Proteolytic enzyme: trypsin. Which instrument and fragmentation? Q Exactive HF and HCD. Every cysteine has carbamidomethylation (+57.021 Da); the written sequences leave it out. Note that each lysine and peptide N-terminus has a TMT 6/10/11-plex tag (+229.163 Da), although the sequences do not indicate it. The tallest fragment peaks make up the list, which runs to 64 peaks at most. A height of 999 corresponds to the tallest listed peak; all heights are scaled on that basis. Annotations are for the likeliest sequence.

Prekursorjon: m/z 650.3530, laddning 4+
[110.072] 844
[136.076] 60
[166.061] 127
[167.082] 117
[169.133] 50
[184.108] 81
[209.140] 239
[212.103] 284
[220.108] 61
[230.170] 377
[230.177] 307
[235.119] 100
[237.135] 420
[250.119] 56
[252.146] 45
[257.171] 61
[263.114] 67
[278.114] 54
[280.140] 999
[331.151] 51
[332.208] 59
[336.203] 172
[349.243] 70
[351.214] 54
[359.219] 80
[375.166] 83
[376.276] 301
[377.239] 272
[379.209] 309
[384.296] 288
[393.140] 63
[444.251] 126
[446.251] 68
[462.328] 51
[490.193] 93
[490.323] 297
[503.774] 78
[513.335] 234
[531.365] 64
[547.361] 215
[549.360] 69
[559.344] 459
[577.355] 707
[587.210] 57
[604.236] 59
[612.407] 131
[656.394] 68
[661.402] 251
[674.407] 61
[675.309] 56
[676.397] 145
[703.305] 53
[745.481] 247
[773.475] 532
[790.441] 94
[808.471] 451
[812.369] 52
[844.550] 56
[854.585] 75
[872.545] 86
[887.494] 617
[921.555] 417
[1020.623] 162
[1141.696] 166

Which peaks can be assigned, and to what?
376.276 y1 | 513.335 y2 | 257.171 y2++ | 676.397 y3 | 790.441 y4 | 887.494 y5 | 444.251 y5++ | 377.239 b1 | 490.323 b2 | 577.355 b3 | 674.407 b4 | 773.475 b5 | 872.545 b6 | 559.344 b3-H2O | 656.394 b4-H2O | 349.243 a1 | 462.328 a2 | 549.360 a3 | 745.481 a5 | 844.550 a6 | 184.108 internal PN-CO | 209.140 internal VH-CO | 212.103 internal PN | 235.119 internal HP | 237.135 internal VH | 250.119 internal NY-CO | 278.114 internal NY | 375.166 internal PNY | 393.140 internal NYD | 490.193 internal PNYD | 604.236 internal PNYDN | 703.305 internal PNYDNV | 110.072 Imm-H | 136.076 Imm-Y | 230.170 cleaved tag

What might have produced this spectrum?
FLSPVVPNYDNVHPNYHK (prob. 99%)

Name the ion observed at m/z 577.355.
m/z 577.355, ion b3, the first 3 residues (FLS), charge 1+.

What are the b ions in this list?
b1, b2, b3, b4, b5 and b6.